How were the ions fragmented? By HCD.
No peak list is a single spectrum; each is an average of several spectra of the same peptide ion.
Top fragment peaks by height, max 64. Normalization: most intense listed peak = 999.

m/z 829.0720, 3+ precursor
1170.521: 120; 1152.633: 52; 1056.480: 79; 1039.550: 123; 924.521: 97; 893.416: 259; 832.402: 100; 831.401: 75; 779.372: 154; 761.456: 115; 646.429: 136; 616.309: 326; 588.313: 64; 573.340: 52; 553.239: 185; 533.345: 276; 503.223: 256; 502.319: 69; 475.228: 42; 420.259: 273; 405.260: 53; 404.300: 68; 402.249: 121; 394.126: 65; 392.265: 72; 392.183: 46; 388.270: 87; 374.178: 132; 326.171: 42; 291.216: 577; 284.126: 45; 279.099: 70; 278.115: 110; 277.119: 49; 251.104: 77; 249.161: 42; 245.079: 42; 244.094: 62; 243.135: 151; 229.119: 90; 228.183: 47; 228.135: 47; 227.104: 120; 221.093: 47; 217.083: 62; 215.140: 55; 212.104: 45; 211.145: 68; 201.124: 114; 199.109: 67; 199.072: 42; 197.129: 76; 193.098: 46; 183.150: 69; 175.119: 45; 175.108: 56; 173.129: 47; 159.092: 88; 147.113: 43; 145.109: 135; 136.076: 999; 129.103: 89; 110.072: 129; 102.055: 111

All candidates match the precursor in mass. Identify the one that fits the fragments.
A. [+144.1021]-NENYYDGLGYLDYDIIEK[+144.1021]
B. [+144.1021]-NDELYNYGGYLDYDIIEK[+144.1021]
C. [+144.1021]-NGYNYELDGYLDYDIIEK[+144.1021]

Answer: B, [+144.1021]-NDELYNYGGYLDYDIIEK[+144.1021]. Number of matched b and y ions: 9 for A, 15 for B and 9 for C.

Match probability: 0.99
Matched peaks:
| m/z | ion |
|---|---|
| 102.06 | imm. E |
| 136.08 | imm. Y |
| 145.11 | cleaved tag |
| 193.10 | int YG-CO |
| 201.12 | int LD-CO |
| 215.14 | int EL-CO |
| 217.08 | int DE-CO |
| 221.09 | int YG |
| 229.12 | int LD |
| 243.14 | int EL |
| 245.08 | int DE |
| 251.10 | int DY-CO |
| 278.12 | int YN |
| 279.10 | int DY |
| 291.22 | y1 |
| 374.18 | b2 |
| 392.18 | int YLD |
| 394.13 | int DYD |
| 402.25 | y2-H2O |
| 420.26 | y2 |
| 475.23 | a3 |
| 503.22 | b3 |
| 533.35 | y3 |
| 588.31 | a4 |
| 616.31 | b4 |
| 646.43 | y4 |
| 761.46 | y5 |
| 779.37 | b5 |
| 893.42 | b6 |
| 924.52 | y6 |
| 1039.55 | y7 |
| 1056.48 | b7 |
| 1152.63 | y8 |
| 1170.52 | b9 |